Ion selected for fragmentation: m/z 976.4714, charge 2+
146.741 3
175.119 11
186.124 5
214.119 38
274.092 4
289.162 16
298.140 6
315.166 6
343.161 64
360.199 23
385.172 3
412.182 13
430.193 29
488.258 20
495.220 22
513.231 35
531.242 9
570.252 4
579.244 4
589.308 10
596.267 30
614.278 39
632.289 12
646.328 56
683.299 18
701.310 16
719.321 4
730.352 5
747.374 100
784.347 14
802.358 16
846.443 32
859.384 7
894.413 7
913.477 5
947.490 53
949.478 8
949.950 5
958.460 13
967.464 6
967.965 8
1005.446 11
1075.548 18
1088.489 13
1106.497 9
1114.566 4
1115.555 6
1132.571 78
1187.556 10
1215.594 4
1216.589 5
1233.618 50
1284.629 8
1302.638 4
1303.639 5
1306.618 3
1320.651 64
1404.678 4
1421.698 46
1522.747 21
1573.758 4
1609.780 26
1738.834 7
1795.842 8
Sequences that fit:
* [+57.0215]-VGESTTSTGQTVTGTQANR	75%
Fragment matches: y7 747.37 | y11 1132.57 | y13 1320.65 | b3 343.16 | y6 646.33 | y9 947.49 | y12 1233.62 | y14 1421.70 | b6-H2O 614.28 | b2 214.12 | b5-H2O 513.23 | y8 846.44 | b4 430.19 | y16 1609.78 | y3 360.20 | y15 1522.75 | y4 488.26 | y10 1075.55 | b7-H2O 701.31 | b8-H2O 802.36 | y2 289.16 | b4-H2O 412.18 | b11-H2O 1088.49 | b6 632.29 | b10 1005.45 | y1 175.12 | b12-H2O 1187.56 | y5 589.31 | b5 531.24 | b11 1106.50 | y18 1795.84 | precursor-NH3(2+) 967.97 | y17 1738.83 | b9-H2O 859.38 | precursor-H2O(2+) 967.46 | a3 315.17 | y7-NH3 730.35 | a2 186.12 | y13-H2O M+1 1303.64 | y12-NH3 1216.59 | b7 719.32 | y13-H2O 1302.64 | y14-NH3 1404.68 | y11-H2O 1114.57 | b13 1306.62

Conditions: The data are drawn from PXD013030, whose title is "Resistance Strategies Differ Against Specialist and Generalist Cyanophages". Digested with trypsin. The instrument was Q Exactive, and the fragmentation method was HCD.